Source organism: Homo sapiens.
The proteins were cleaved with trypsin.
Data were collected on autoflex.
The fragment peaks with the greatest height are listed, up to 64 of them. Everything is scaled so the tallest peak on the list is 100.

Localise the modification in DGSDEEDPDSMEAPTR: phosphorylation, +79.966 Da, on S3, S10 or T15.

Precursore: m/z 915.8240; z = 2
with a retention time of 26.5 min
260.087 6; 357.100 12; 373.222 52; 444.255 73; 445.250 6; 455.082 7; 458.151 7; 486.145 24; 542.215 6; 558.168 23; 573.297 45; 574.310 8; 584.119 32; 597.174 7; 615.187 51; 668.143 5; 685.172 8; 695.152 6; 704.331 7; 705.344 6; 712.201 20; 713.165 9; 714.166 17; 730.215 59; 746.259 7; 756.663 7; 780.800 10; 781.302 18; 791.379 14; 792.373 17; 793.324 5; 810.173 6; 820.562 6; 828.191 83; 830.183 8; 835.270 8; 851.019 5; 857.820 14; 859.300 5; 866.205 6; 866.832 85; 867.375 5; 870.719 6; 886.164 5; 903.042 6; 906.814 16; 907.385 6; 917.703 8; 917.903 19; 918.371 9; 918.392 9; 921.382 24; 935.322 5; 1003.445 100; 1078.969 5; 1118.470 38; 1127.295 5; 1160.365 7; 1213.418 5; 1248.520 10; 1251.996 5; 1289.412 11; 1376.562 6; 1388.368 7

The location is S3: DGS[Phospho]DEEDPDSMEAPTR. The ion evidence from b7 at 828.191, y9 at 1003.445 and y10 at 1118.470 matches a modified S3 and not a modification on S10. What is seen for y4 at 444.255, b7 at 828.191 and y9 at 1003.445 fits S3 and does not fit T15.

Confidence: high
Fragment assignments:
y9	1003.45
parent-H3PO4++	866.83
b7	828.19
y4	444.26
b7-H3PO4	730.22
y3	373.22
b6-H3PO4	615.19
y5	573.30
y10	1118.47
b5	584.12
b5-H3PO4	486.15
parent-H2O++	906.81
y7	791.38
b4-H3PO4	357.10
b12-H3PO4	1289.41
y14-H3PO4++	780.80
b6	713.17
a6	685.17
y6	704.33
b11-H3PO4	1160.37
b4	455.08
y12	1376.56
b7-H2O	810.17
b6-H2O	695.15
b10	1127.30